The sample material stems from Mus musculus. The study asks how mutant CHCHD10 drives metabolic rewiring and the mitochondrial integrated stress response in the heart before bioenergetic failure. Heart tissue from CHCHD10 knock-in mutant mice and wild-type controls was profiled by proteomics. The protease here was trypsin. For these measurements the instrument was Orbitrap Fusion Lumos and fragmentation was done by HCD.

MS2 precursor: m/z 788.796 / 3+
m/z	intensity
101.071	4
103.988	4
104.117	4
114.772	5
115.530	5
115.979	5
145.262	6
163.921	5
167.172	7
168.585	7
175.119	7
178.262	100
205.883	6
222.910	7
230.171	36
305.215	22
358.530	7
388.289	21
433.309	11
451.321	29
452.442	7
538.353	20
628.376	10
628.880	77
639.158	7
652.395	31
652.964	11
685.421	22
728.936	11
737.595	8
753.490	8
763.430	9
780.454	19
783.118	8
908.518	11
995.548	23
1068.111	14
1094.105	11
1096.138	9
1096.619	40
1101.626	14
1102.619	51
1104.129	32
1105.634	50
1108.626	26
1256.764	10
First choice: (tmtpro)-KK(tmtpro)EFDISQQNSK(tmtpro), probability 95%; else K(tmtpro)K(tmtpro)EFDISQQNSK(tmtpro), probability 5%
The site of the modification is ambiguous.
Mods: a TMTpro tag on the N-terminus, a TMTpro tag on K2 and a TMTpro tag on K12
Calculated monoisotopic mass: 2363.3630 Da
Intensity explained: 40%
Bonds covered: 8 of 11
Source protein: Myosin-6 (Myh6, Q02566)
Position in protein: 1084-1095
Precursor neutral mass: 2363.366 Da
Order not fixed by the main ion series: K2-D5
Identified fragments (top candidate): imm Q 101.071, whole tag 305.215, b1 433.309, y1 451.321, y2 538.353, b5^2+ 628.880, y3 652.395, b6^2+ 685.421, b7^2+ 728.936, y4-NH3 763.430, y4 780.454, precursor-NH3^3+ 783.118, y5 908.518, y6 995.548, y7 1108.626, b5 1256.764